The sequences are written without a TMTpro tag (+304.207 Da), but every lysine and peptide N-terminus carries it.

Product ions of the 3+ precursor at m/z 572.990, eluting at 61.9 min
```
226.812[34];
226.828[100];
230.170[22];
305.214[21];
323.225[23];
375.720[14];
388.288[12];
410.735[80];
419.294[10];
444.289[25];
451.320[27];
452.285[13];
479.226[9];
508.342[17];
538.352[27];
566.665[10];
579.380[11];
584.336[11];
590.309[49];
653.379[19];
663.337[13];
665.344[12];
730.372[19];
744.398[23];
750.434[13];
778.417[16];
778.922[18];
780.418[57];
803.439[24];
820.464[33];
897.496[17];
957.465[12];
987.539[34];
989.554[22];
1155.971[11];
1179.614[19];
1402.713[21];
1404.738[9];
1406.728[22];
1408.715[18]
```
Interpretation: RPFDFPDSK
Estimated confidence: firm
Modified residues: only the fixed ones
Chemical formula: C67[13C]14H123N15[15N]4O21
Theoretical neutral mass: 1715.9492 Da
Cleavages seen: 5 of 8
Precursor neutral mass: 1715.948 Da
Stretches of unproven order: R1-D4
Peaks accounted for:
```
226.812[34] unassigned;
226.828[100] unassigned;
230.170[22] unassigned;
305.214[21] cleaved tag;
323.225[23] unassigned;
375.720[14] y4++;
388.288[12] unassigned;
410.735[80] b4++;
419.294[10] unassigned;
444.289[25] unassigned;
451.320[27] y1+;
452.285[13] unassigned;
479.226[9] unassigned;
508.342[17] unassigned;
538.352[27] y2+;
566.665[10] unassigned;
579.380[11] unassigned;
584.336[11] unassigned;
590.309[49] b7++;
653.379[19] y3+;
663.337[13] unassigned;
665.344[12] unassigned;
730.372[19] unassigned;
744.398[23] unassigned;
750.434[13] y4+;
778.417[16] unassigned;
778.922[18] unassigned;
780.418[57] unassigned;
803.439[24] b4-NH3+;
820.464[33] b4+;
897.496[17] y5+;
957.465[12] unassigned;
987.539[34] unassigned;
989.554[22] unassigned;
1155.971[11] unassigned;
1179.614[19] b7+;
1402.713[21] unassigned;
1404.738[9] unassigned;
1406.728[22] unassigned;
1408.715[18] unassigned
```

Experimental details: Proteins were subjected to digestion with trypsin. The experiment used Orbitrap Fusion Lumos as its mass spectrometer.